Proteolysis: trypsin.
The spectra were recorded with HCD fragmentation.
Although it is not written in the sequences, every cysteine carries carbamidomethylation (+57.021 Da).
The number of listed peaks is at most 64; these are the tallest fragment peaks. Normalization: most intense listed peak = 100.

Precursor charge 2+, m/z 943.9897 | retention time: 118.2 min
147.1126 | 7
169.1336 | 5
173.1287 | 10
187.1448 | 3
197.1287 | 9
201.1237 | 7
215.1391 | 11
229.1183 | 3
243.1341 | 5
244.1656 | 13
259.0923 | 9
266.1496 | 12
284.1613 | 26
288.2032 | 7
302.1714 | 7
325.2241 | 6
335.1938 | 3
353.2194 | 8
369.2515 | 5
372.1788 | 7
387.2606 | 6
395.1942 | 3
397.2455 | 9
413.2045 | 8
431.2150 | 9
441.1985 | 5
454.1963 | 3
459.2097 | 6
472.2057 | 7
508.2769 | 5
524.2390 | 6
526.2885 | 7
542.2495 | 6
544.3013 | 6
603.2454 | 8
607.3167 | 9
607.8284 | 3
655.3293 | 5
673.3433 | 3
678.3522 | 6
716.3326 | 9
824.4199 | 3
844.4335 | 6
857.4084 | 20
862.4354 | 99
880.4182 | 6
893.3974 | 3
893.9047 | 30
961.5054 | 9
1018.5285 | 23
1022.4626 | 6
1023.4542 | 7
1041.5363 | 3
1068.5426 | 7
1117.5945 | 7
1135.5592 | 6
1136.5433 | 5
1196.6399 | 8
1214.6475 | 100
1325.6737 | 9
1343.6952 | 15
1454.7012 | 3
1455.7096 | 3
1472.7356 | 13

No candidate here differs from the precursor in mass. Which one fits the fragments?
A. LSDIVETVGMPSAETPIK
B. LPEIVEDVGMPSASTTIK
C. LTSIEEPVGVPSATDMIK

C, which is LTSIEEPVGVPSATDMIK.

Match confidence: 0.99
Fragment assignments: 147.1126 (y1) | 173.1287 (int(SI-CO)) | 187.1448 (a2) | 197.1287 (b2-H2O) | 201.1237 (int(SI)) | 215.1391 (b2) | 243.1341 (int(IE)) | 259.0923 (int(EE)) | 284.1613 (b3-H2O) | 302.1714 (b3) | 353.2194 (int(PVGV)) | 372.1788 (int(IEE)) | 397.2455 (b4-H2O) | 431.2150 (int(TSIE)) | 459.2097 (int(SIEE)) | 472.2057 (int(PSATD)) | 526.2885 (b5-H2O) | 544.3013 (b5) | 603.2454 (int(PSATDM)) | 607.3167 (y5) | 607.8284 (y12++) | 655.3293 (b6-H2O) | 673.3433 (b6) | 678.3522 (y6) | 844.4335 (y8-H2O) | 862.4354 (y8) | 961.5054 (y9) | 1018.5285 (y10) | 1117.5945 (y11) | 1196.6399 (y12-H2O) | 1214.6475 (y12) | 1325.6737 (y13-H2O) | 1343.6952 (y13) | 1455.7096 (y14-NH3) | 1472.7356 (y14)